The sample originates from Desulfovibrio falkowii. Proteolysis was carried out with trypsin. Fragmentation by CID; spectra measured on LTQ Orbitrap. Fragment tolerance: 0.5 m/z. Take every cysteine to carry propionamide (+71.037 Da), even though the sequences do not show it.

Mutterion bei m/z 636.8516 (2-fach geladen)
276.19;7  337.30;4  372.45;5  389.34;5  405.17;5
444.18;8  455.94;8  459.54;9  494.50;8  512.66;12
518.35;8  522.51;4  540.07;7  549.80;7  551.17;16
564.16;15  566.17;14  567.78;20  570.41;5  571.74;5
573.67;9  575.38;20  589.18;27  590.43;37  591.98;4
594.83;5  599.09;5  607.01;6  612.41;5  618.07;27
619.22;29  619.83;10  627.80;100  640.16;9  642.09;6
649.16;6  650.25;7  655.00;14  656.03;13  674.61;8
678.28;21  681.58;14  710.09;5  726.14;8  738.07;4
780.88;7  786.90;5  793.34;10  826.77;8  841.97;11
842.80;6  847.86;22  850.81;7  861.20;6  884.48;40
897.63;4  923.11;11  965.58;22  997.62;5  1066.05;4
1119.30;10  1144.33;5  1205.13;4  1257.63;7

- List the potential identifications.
  QFLPVLGIDDR
P(correct): 99%
Other candidates: n/a

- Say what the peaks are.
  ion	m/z
b2	276.19
b3	389.34
y3	405.17
y4	518.35
y5	575.38
p-H2O(2+)	627.80
y8	884.48
b9-H2O	965.58
y9	997.62